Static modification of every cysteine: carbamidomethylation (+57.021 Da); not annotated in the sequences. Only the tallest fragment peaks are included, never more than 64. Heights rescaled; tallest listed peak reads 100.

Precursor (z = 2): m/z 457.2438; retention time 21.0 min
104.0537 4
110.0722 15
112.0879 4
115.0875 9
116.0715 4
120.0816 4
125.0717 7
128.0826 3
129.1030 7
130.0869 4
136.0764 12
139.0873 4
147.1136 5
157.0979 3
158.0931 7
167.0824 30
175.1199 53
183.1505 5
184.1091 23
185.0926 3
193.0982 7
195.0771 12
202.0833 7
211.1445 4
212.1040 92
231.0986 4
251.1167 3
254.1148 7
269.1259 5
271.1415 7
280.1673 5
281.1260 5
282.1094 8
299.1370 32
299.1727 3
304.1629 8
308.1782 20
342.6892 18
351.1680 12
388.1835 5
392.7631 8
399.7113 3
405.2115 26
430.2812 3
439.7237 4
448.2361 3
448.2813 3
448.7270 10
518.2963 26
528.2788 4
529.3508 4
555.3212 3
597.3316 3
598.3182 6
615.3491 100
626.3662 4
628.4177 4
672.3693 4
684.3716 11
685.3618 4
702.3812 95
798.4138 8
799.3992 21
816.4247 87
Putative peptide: PNSPLTER - very high, 99%
PTMs: none
Cleavages seen: 7 of 7
Protein: Tetratricopeptide repeat protein 38 (TTC38, Q5R3I4)
Residues: 450-457
Species: Homo sapiens
Annotation:
104.0537 4 unassigned
110.0722 15 unassigned
112.0879 4 immonium R-NH3
115.0875 9 unassigned
116.0715 4 unassigned
120.0816 4 unassigned
125.0717 7 unassigned
128.0826 3 unassigned
129.1030 7 unassigned
130.0869 4 unassigned
136.0764 12 unassigned
139.0873 4 unassigned
147.1136 5 unassigned
157.0979 3 int SP-CO
158.0931 7 y1-NH3
167.0824 30 int SP-H2O
175.1199 53 y1
183.1505 5 int PL-CO
184.1091 23 a2
185.0926 3 int SP
193.0982 7 unassigned
195.0771 12 b2-NH3
202.0833 7 int NS
211.1445 4 int PL
212.1040 92 b2
231.0986 4 int TE
251.1167 3 unassigned
254.1148 7 unassigned
269.1259 5 unassigned
271.1415 7 a3
280.1673 5 unassigned
281.1260 5 b3-H2O
282.1094 8 b3-NH3
299.1370 32 b3
299.1727 3 y5-H2O(2+)
304.1629 8 y2
308.1782 20 y5(2+)
342.6892 18 y6-H2O(2+)
351.1680 12 unassigned
388.1835 5 y3-NH3
392.7631 8 unassigned
399.7113 3 y7-H2O(2+)
405.2115 26 y3
430.2812 3 unassigned
439.7237 4 unassigned
448.2361 3 precursor-H2O(2+)
448.2813 3 unassigned
448.7270 10 precursor-NH3(2+)
518.2963 26 y4
528.2788 4 unassigned
529.3508 4 unassigned
555.3212 3 unassigned
597.3316 3 unassigned
598.3182 6 y5-NH3
615.3491 100 y5
626.3662 4 unassigned
628.4177 4 unassigned
672.3693 4 unassigned
684.3716 11 y6-H2O
685.3618 4 y6-NH3
702.3812 95 y6
798.4138 8 y7-H2O
799.3992 21 y7-NH3
816.4247 87 y7

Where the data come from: Species of origin: Homo sapiens. Sample details: method: Q Exactive, LC-MS/MS. Enzyme used for proteolysis: trypsin. Frag. method: HCD.